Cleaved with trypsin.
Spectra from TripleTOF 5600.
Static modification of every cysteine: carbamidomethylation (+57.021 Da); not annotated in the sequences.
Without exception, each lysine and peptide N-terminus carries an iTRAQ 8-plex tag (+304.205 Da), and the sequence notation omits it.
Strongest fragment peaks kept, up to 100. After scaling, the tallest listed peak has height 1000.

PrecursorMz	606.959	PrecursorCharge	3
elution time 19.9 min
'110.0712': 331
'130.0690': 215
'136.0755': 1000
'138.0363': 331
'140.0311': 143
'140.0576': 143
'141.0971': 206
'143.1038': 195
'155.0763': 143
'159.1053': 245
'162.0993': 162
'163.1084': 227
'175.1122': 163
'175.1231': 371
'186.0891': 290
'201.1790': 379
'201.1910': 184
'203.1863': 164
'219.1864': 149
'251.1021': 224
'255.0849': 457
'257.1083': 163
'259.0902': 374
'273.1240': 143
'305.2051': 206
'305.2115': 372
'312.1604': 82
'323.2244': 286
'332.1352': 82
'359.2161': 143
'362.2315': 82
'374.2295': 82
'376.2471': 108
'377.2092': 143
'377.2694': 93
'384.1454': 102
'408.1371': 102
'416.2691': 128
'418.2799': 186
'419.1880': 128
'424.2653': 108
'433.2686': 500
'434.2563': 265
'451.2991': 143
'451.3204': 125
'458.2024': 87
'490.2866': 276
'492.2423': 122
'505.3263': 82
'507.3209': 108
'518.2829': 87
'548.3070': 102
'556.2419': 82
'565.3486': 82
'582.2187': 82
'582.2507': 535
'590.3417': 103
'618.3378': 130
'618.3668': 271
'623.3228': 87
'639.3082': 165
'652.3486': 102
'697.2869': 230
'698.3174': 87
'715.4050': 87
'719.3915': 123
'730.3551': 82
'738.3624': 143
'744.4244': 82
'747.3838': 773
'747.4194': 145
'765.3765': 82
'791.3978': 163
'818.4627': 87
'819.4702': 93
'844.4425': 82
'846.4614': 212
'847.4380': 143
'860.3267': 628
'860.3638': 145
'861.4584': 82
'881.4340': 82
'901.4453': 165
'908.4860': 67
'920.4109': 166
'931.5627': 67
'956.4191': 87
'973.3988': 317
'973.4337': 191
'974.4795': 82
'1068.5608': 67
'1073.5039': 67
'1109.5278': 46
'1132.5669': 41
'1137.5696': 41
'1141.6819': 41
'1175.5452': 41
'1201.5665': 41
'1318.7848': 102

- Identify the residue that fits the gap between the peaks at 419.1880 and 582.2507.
  For a gap of 163.0627, the match is tyrosine (Y), with residue mass 163.0633.

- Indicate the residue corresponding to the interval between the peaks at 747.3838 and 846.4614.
  Measured gap 99.0776 versus residue mass 99.0684: a match to valine (V).

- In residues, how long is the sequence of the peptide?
  Its length is 12 residues.

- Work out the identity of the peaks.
  419.1880 -> y3, 582.2507 -> y4, 697.2869 -> y5, 860.3267 -> y6, 973.4337 -> y7, 433.2686 -> b1, 490.2866 -> b2, 747.3838 -> b4, 846.4614 -> b5, 273.1240 -> y2-NH3, 730.3551 -> b4-NH3, 818.4627 -> a5, 408.1371 -> internal DYE, 136.0755 -> immonium Y, 305.2115 -> whole tag, 819.4702 -> a5 M+1

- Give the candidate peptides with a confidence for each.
  QGQEVLYDYEDR (confident, 99%)

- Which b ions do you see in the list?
  b1, b2, b4 and b5.

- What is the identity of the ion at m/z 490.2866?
  m/z 490.2866 = b2; the first 2 residues (QG), charge 1+.

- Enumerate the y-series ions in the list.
  y3, y4, y5, y6 and y7.

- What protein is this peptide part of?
  Serine hydroxymethyltransferase (Ahy_A03g011220, A0A445DQ57), residues 313 to 324 (other genes whose proteins hold it: 1).